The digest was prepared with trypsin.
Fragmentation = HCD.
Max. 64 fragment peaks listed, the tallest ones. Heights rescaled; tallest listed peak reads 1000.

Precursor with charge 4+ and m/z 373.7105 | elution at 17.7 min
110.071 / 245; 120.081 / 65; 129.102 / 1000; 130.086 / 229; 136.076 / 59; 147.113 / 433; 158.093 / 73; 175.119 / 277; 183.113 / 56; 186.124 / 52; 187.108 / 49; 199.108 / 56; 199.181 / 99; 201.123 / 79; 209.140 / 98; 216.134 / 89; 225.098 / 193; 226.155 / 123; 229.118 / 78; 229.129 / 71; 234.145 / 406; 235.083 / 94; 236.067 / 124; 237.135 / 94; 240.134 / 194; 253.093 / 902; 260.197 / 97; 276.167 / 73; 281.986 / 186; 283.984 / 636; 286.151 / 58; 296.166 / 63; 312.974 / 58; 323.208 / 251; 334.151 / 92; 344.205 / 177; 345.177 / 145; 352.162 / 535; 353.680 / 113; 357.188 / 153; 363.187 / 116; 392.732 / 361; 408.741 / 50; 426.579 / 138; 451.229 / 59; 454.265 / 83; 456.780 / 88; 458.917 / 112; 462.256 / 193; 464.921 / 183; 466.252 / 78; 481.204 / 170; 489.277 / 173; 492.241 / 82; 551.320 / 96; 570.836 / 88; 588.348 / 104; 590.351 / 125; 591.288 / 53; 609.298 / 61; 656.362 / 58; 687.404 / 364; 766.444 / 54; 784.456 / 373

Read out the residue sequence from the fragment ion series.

The precursor has m/z 373.7105 and charge 4+, which gives a neutral mass of 1490.813 Da.

From a start of water plus a proton (19.018), the y ions read from the C-terminal end:
y1 147.113: +128.095 = K
y2 234.145: +87.032 = S
y3 363.187: +129.042 = E
y4 462.256: +99.069 = V
y5 590.351: +128.095 = K
y6 687.404: +97.053 = P
y7 784.456: +97.052 = P
Beyond the last y ion, up to the whole peptide (MH+): 707.36 = a stretch of undetermined residues

b ladder (N-terminus first), start = proton (1.007):
b(n) 352.162: +351.155 = a stretch of undetermined residues
b(n) 451.229: +99.067 = V

The complement of y 784.456 lies 257.14 from b 451.229: a gap that fits E + K, or R + T (order open)

These steps get as far as [gap 351.155]V[gap 257.14]PPKVESK, leaving the gaps open.

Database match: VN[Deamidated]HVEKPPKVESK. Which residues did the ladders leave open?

- VN[Deamidated]H: calculated 351.154, observed 351.155
- EK: calculated 257.138, observed 257.14
Its calculated mass is 1490.809 Da, and the precursor gives 1490.813.

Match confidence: 99%
Peak labels: {"147.113": "y1+", "234.145": "y2+", "363.187": "y3+", "462.256": "y4+", "590.351": "y5+", "687.404": "y6+", "344.205": "y6++", "784.456": "y7+", "392.732": "y7++", "456.780": "y8++", "570.836": "y10++", "426.579": "y11+++", "464.921": "y12+++", "352.162": "b3+", "451.229": "b4+", "129.102": "y1-H2O+", "130.086": "y1-NH3+", "216.134": "y2-H2O+", "345.177": "y3-H2O+", "766.444": "y7-H2O+", "334.151": "b3-H2O+", "187.108": "a2+", "201.123": "int VE-CO", "209.140": "int HV-CO", "225.098": "int N[Deamidated]H-CO", "226.155": "int KP", "229.118": "int VE", "237.135": "int HV", "253.093": "int N[Deamidated]H", "323.208": "int KPP", "454.265": "int VEKP", "481.204": "int N[Deamidated]HVE", "551.320": "int PPKVE", "110.071": "imm(H)"}